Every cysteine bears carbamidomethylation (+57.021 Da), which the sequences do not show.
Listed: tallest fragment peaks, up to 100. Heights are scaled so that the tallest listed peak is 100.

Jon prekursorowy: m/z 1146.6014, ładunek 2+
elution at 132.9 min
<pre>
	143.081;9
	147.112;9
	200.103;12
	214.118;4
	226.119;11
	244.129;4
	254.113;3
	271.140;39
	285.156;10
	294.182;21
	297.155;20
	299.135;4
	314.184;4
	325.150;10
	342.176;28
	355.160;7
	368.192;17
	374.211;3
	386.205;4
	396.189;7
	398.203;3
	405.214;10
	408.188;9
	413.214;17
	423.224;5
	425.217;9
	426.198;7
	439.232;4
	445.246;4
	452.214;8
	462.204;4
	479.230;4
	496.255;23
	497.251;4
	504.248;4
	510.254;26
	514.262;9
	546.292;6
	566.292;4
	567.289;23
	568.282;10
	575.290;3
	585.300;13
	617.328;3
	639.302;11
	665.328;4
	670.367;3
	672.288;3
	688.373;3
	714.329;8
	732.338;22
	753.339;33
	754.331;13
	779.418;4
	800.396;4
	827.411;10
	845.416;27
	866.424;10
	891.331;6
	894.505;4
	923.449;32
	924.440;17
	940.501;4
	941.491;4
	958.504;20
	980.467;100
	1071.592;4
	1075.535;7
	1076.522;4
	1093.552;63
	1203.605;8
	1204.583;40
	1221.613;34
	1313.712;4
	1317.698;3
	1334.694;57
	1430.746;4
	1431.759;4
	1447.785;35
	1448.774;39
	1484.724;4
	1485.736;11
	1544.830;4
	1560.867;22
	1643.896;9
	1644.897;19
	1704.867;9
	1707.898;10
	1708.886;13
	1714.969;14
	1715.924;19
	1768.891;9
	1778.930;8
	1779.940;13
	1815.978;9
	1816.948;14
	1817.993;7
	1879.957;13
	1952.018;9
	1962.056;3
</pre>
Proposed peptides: {"AAQAATAM[Oxidation]LLLQLGGLNESEFK": 0.99}
Elemental formula: C100H166N26O33S
Monoisotopic mass: 2291.1831 Da
Error: +2.2 ppm
Backbone bonds with an ion: 20 of 21
Taxon: Bdellovibrio bacteriovorus
Peak labels: b2 = 143.08, y1 = 147.11, internal-AQ = 200.10, internal-AAT-H2O = 226.12, internal-AAT = 244.13, b3-NH3 = 254.11, b3 = 271.14, internal-GLN = 285.16, y2 = 294.18, a4 = 314.18, b4-NH3 = 325.15, b4 = 342.18, internal-M[Oxidation]LL = 374.21, b5-NH3 = 396.19, y3-H2O = 405.21, b5 = 413.21, y3 = 423.22, internal-AM[Oxidation]LL = 445.25, b6-H2O = 496.26, y4 = 510.25, b6 = 514.26, b7-H2O = 567.29, b7 = 585.30, y5 = 639.30, b8-H2O = 714.33, b8 = 732.34, y6 = 753.34, b9-H2O = 827.41, b9 = 845.42, y7 = 866.42, b10-CH4SO = 894.51, y8 = 923.45, y17^2+ = 940.50, b10 = 958.50, y9 = 980.47, b11 = 1071.59, y10-H2O = 1075.54, y10-NH3 = 1076.52, y10 = 1093.55, y11-H2O = 1203.61, y11-NH3 = 1204.58, y11 = 1221.61, y12 = 1334.69, y13-NH3 = 1430.75, y13-NH3 isotope = 1431.76, y13 = 1447.79, y14 = 1560.87, y15-CH4SO = 1643.90, y15 = 1707.90, y16 = 1778.93, y16 isotope = 1779.94, y17-CH4SO = 1815.98, y17 = 1879.96

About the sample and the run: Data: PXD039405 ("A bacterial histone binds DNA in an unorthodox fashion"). Conditions of this sample: organism: Bdellovibrio bacteriovorus; material: cells; extract: whole cell extract; method: Q Exactive, HCD, 120 min gradient. The peptides result from digestion with trypsin. Fragment ions were generated by HCD.